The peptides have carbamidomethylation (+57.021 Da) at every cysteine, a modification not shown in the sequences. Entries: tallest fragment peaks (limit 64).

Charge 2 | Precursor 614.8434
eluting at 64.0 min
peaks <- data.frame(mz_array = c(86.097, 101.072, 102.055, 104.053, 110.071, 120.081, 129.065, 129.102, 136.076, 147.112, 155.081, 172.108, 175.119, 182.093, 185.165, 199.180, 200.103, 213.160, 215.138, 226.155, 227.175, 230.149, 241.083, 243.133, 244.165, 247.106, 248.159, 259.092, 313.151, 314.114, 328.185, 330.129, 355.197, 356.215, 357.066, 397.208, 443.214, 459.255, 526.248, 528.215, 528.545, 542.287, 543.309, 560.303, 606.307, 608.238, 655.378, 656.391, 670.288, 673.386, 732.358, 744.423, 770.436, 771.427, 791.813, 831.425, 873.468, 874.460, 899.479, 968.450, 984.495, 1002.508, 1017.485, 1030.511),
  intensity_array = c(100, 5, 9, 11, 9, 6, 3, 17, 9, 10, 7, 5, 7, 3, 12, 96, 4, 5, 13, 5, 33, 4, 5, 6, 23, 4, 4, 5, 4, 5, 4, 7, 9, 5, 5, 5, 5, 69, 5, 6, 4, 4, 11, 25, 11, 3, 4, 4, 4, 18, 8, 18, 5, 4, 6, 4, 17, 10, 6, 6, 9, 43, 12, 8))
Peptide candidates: {"LIEEALTPNTK": 0.99}
Molecular formula: C54H93N13O19
Calculated mass: 1227.6711 Da
Explained intensity: 67%
Cleavages seen: 8 of 10
Neutral mass: 1227.672 Da
Residues the ladder does not order: P8-N9
Fragment matches:
| m/z | ion |
|---|---|
| 86.097 | immonium L/I |
| 102.055 | immonium E |
| 129.102 | y1-H2O |
| 147.112 | y1 |
| 199.180 | a2 |
| 215.138 | int(LT) |
| 227.175 | b2 |
| 230.149 | y2-H2O |
| 241.083 | int(EE-H2O) |
| 243.133 | int(IE) |
| 248.159 | y2 |
| 259.092 | int(EE) |
| 313.151 | int(TPN) |
| 330.129 | int(EEA) |
| 356.215 | b3 |
| 443.214 | int(IEEA) |
| 459.255 | y4 |
| 542.287 | y5-H2O |
| 560.303 | y5 |
| 655.378 | y6-H2O |
| 673.386 | y6 |
| 744.423 | y7 |
| 873.468 | y8 |
| 984.495 | y9-H2O |
| 1002.508 | y9 |

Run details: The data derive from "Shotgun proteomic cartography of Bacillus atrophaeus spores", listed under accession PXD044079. The sample derives from Bacillus atrophaeus ATCC 9372. Sample details: strain: ATCC 9372; material: spores; extract: SDS-PAGE single band, trypsin digest. enzyme=trypsin. The peptides were measured on Q Exactive HF.